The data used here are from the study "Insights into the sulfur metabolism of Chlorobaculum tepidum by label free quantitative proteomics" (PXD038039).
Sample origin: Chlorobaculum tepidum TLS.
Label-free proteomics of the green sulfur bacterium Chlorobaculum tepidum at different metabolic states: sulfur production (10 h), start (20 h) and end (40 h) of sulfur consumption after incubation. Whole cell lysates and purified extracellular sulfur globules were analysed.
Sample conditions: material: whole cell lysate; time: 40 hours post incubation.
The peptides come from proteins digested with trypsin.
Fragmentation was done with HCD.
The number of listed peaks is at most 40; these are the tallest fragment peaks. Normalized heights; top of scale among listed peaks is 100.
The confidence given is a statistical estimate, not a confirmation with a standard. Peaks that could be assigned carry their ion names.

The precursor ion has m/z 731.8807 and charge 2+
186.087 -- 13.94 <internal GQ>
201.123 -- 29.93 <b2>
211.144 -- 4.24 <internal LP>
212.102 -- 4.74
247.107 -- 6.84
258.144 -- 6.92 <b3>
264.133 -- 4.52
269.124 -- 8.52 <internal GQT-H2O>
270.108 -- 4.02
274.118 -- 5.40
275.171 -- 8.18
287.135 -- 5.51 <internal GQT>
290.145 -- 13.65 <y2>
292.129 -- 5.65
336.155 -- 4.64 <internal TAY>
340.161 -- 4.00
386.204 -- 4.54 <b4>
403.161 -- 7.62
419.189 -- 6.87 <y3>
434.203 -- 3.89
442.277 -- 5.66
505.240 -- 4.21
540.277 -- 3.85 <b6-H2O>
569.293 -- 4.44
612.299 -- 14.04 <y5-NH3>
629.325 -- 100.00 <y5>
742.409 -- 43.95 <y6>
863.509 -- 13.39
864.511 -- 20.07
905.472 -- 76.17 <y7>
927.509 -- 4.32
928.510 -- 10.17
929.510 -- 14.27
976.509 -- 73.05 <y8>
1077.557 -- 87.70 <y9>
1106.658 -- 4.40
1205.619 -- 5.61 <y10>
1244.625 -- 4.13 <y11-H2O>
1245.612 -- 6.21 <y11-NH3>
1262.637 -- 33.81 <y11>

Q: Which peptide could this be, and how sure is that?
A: SLGQTAYLPLEDR - very strong, 99%